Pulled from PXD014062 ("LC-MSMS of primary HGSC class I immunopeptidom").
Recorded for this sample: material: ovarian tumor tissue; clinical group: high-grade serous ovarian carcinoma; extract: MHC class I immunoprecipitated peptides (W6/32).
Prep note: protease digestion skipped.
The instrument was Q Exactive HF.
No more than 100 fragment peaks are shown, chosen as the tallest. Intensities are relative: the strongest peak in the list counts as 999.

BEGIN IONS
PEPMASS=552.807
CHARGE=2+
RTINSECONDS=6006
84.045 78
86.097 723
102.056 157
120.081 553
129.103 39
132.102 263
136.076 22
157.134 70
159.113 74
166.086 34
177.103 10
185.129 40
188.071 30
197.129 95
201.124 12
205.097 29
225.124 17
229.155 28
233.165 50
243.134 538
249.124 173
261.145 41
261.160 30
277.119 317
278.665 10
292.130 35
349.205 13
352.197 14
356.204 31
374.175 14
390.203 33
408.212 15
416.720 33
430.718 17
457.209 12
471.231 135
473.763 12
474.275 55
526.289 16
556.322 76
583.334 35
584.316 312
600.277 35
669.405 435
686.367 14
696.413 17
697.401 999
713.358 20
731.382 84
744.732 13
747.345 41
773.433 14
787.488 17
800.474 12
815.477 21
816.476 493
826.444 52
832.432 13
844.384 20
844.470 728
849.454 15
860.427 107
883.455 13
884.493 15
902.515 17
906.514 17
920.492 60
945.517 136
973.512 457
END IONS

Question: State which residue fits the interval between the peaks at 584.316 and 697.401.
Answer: Spacing 113.085 -> leucine or isoleucine (L/I), residue mass 113.084.

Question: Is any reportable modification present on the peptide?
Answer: Modifications to report: none.

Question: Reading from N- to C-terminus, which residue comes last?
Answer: Leucine or isoleucine, i.e. L/I.

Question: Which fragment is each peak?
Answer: 132.102 = y1 +L, 261.145 = y2 +E, 408.212 = y3 +F, 356.204 = b3 +AQR, 471.231 = b4 +D, 584.316 = b5 +I, 697.401 = b6 +I, 349.205 = b6^2+, 844.470 = b7 +F, 973.512 = b8 +E, 243.134 = y2-H2O, 390.203 = y3-H2O, 556.322 = a5, 669.405 = a6, 816.476 = a7, 945.517 = a8, 233.165 = internal IF-CO, 249.124 = internal FE-CO, 261.160 = internal IF, 277.119 = internal FE, 84.045 = Imm-E-H2O, 86.097 = Imm-L/I, 102.056 = Imm-E, 120.081 = Imm-F

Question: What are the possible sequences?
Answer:
  AQRDIIFEL (almost certain)

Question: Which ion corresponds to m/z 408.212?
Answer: m/z 408.212: y3, the last 3 residues (FEL), charge 1+.

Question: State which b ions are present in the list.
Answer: b3, b4, b5, b6, b7 and b8.

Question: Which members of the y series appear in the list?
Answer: y1, y2 and y3.

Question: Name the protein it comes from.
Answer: Engulfment and cell motility protein 1 (ELMO1, Q92556), residues 319 to 327; the same sequence is also encoded elsewhere (other genes: 1).